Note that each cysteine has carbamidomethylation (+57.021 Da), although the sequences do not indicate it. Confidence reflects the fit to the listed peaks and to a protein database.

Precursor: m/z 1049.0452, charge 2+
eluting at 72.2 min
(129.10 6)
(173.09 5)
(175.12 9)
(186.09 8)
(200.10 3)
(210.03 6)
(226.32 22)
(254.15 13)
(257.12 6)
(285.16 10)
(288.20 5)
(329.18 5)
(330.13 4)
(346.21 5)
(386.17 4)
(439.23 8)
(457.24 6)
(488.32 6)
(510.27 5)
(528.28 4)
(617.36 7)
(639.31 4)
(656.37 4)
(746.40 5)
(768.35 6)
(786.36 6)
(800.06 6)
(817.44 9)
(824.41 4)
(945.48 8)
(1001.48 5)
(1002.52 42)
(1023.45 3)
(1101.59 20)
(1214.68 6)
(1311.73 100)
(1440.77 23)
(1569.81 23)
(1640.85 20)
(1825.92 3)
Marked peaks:
175.12: y1 +R
288.20: y2 +L
488.32: y4 +TV
617.36: y5 +E
746.40: y6 +E
817.44: y7 +A
1002.52: y9 +GQ
1101.59: y10 +V
1214.68: y11 +I
1311.73: y12 +P
656.37: y12 2+
1440.77: y13 +E
1569.81: y14 +E
1640.85: y15 +A
1825.92: y17 +GQ
173.09: b2 +AT
329.18: b4 +VG
457.24: b5 +Q
528.28: b6 +A
786.36: b8 +EE
254.15: b3-H2O
439.23: b5-H2O
510.27: b6-H2O
639.31: b7-H2O
768.35: b8-H2O
186.09: int(GQ)
200.10: int(QA)
257.12: int(GQA)
285.16: int(VGQ)
330.13: int(AEE)
386.17: int(GQAE)
Interpretation: ATVGQAEEPIVGQAEETVLR (very strong, 99%)
Modifications: none; Chemical formula: C89H149N25O33; Mass error: +0.4 ppm; Explained intensity: 85%; Backbone bonds with an ion: 16 of 19; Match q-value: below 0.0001; Neutral mass: 2096.076 Da; Order not fixed by the main ion series: A1-T2, G12-Q13, T17-V18

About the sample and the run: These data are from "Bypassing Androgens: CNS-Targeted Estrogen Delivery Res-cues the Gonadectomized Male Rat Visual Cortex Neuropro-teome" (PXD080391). The sample was obtained from Rattus norvegicus. Recorded for this sample: strain: Brown Norway; material: visual cortex. Proteolytic enzyme: trypsin. Which instrument? Orbitrap Exploris 480.